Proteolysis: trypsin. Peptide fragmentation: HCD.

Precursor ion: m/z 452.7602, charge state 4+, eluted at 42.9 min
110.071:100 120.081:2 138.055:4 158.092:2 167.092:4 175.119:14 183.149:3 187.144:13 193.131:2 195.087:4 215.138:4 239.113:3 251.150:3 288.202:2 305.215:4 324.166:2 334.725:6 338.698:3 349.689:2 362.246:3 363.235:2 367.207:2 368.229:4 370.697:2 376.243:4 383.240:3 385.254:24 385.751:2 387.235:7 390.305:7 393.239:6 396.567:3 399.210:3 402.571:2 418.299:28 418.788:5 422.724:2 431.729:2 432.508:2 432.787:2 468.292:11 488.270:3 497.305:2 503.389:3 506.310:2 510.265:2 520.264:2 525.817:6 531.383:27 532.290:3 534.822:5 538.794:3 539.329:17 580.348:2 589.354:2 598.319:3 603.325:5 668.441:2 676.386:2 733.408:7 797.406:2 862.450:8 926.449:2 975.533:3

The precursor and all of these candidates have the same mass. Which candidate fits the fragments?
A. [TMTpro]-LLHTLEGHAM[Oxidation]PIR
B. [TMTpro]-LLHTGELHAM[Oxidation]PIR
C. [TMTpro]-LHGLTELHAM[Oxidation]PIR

Answer: A ([TMTpro]-LLHTLEGHAM[Oxidation]PIR).

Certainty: secure
Assigned peaks: 175.119 -> y1+, 288.202 -> y2+, 385.254 -> y3+, 193.131 -> y3++, 532.290 -> y4+, 603.325 -> y5+, 370.697 -> y6++, 797.406 -> y7+, 399.210 -> y7++, 926.449 -> y8+, 520.264 -> y9++, 418.299 -> b1+, 531.383 -> b2+, 668.441 -> b3+, 334.725 -> b3++, 506.310 -> b6++, 534.822 -> b7++, 402.571 -> b8+++, 158.092 -> y1-NH3+, 368.229 -> y3-NH3+, 468.292 -> y4-CH4SO+, 539.329 -> y5-CH4SO+, 676.386 -> y6-CH4SO+, 338.698 -> y6-CH4SO++, 733.408 -> y7-CH4SO+, 367.207 -> y7-CH4SO++, 862.450 -> y8-CH4SO+, 975.533 -> y9-CH4SO+, 488.270 -> y9-CH4SO++, 376.243 -> b4-H2O++, 432.787 -> b5-H2O++, 497.305 -> b6-H2O++, 525.817 -> b7-H2O++, 390.305 -> a1+, 503.389 -> a2+, 167.092 -> GH-CO internal, 187.144 -> TL-CO internal, 195.087 -> GH internal, 215.138 -> TL internal, 239.113 -> HT internal, 251.150 -> LH internal, 110.071 -> imm H, 305.215 -> cleaved tag